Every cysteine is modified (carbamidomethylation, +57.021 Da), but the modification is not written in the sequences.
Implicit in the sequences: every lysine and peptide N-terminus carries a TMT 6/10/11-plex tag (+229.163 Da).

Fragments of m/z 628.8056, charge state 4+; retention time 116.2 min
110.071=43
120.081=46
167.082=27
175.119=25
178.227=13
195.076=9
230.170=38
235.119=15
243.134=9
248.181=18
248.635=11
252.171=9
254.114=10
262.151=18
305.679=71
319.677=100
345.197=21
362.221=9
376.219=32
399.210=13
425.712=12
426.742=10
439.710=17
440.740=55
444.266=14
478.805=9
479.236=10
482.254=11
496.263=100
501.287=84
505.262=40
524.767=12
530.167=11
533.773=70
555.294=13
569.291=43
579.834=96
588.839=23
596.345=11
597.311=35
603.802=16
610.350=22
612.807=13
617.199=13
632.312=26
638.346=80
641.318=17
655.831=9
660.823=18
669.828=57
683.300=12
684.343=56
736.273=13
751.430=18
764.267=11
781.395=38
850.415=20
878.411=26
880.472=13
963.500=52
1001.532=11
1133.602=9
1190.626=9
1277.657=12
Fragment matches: 110.07 imm. H | 175.12 y1 | 230.17 whole tag | 235.12 int PH | 243.13 int LE | 248.64 y4 2+ | 262.15 y2 | 319.68 b4 2+ | 345.20 b1 | 376.22 b5 2+ | 399.21 y3 | 425.71 y8-H3PO4 2+ | 440.74 b6 2+ | 444.27 b2 | 479.24 y4-NH3 | 482.25 y9-H3PO4 2+ | 496.26 y4 | 501.29 b3 | 505.26 b7 2+ | 524.77 b8-H2O 2+ | 533.77 b8 2+ | 569.29 b9 2+ | 597.31 y5 | 603.80 b10-H2O 2+ | 610.35 a4 | 612.81 b10 2+ | 632.31 b11-H2O 2+ | 638.35 b4 | 641.32 b11 2+ | 660.82 b12-H2O 2+ | 669.83 b12 2+ | 684.34 y6 | 751.43 b5 | 781.40 y7 | 850.42 y8-H3PO4 | 880.47 b6 | 963.50 y9-H3PO4 | 1133.60 y11-H3PO4 | 1190.63 y12-H3PO4 | 1277.66 y13-H3PO4
Possible sequences:
1. DVGHLEEGASGGLLS(ph)PSTPHSR 0.99
Elemental formula: C100[13C]4H168N30[15N]O39P
Calculated monoisotopic mass: 2511.1958 Da
Precursor error: -1.0 ppm
Explained intensity: 72%
Bond coverage: 19 of 21
From protein: 182 kDa tankyrase-1-binding protein (Tnks1bp1, P58871)
Residues: 1008-1029
Taxon: Mus musculus
Order taken from the database: L13-S15

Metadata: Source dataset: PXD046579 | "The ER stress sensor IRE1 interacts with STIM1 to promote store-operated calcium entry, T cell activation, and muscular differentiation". The origin of the sample is Mus musculus. Conditions of this sample: strain: mouse embryonic fibroblasts; material: cells; medium: 25 mM glucose medium; extract: Fe-NTA phosphopeptide enrichment; mixed genotypes: IRE1 knockout and IRE1 knockout with IRE1-HA re-expression. The protein sample was treated with trypsin for digestion. MS/MS on Orbitrap Fusion Lumos, fragmentation by HCD.